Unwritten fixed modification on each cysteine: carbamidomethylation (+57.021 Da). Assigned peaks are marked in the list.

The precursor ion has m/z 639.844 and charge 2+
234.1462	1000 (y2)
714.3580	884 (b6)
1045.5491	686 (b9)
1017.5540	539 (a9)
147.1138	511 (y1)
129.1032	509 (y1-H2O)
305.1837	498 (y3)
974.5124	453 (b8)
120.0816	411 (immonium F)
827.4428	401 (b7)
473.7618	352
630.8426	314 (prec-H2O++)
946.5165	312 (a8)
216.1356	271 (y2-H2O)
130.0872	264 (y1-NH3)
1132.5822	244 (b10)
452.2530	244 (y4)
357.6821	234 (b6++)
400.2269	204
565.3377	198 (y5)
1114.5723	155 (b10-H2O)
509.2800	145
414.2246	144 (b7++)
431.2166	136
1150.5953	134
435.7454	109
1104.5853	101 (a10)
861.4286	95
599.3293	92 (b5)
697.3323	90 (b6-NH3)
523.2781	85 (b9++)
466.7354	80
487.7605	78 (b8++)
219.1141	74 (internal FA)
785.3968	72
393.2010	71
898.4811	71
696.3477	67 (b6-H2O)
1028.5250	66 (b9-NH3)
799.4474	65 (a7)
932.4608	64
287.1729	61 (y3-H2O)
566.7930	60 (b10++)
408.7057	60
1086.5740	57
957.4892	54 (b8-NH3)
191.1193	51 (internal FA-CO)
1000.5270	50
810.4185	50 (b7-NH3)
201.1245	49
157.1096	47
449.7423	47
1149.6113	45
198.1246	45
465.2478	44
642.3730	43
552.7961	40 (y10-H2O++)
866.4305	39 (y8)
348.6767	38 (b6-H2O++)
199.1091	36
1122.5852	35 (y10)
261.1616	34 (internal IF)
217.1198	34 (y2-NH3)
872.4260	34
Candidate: RKQGEDIFASK (very high, 99%)
Mods: none
Calculated mass: 1277.6728 Da
Explained intensity: 82%
Protein: Large ribosomal subunit protein eL6 (LOC113503104, A0A7E5WJ27)
Location: 207-217
Protein's organism: Trichoplusia ni
Neutral mass: 1277.673 Da

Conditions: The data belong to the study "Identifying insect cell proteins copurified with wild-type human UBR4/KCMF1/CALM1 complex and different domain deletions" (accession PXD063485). Material from Trichoplusia ni was analysed. The sample: strain: High Five cells; material: purified recombinant human UBR4/KCMF1/CALM1 complex with copurified insect proteins; extract: HisTrap affinity and size-exclusion purification. Proteins were cut into peptides with trypsin. MS2 spectra: HCD, acquired on Orbitrap Exploris 480.